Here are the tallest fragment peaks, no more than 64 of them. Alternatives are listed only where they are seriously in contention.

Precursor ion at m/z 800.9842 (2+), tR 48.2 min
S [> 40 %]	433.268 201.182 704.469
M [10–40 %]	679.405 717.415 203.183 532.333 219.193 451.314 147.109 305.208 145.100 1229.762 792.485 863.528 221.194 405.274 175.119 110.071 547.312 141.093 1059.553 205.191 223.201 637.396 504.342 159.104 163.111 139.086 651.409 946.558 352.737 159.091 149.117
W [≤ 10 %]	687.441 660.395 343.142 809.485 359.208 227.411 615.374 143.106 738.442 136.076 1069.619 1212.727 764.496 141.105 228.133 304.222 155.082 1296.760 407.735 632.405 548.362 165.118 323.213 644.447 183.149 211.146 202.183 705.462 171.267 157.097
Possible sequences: {"(itraq8)-QVFLATWK(itraq8)": 0.99}
Modified residues: an iTRAQ 8-plex tag on the N-terminus and an iTRAQ 8-plex tag on K8 | Molecular formula: C63[13C]14H121N17[15N]2O17 | Monoisotopic mass: 1599.9598 Da | Error: -3.7 ppm | Matched intensity: 35% | Backbone bonds with an ion: 7 of 7 | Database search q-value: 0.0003 | Neutral mass: 1599.954 Da | Residues whose order the peaks leave open: none
Matched peaks:
- 451.314: y1
- 637.396: y2
- 738.442: y3
- 809.485: y4
- 1069.619: y6
- 433.268: b1
- 532.333: b2
- 679.405: b3
- 792.485: b4
- 863.528: b5
- 946.558: b6-H2O
- 405.274: a1
- 504.342: a2
- 651.409: a3
- 764.496: a4
- 159.091: immonium W

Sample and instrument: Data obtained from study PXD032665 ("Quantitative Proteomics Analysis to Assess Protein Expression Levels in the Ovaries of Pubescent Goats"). Taxon: Capra hircus. Experimental condition: strain: Anhui white goat; material: ovary; itraq mix: prepubertal and pubertal ovaries. For digestion, trypsin was used. The mass spectrometer used for acquisition was Q Exactive HF.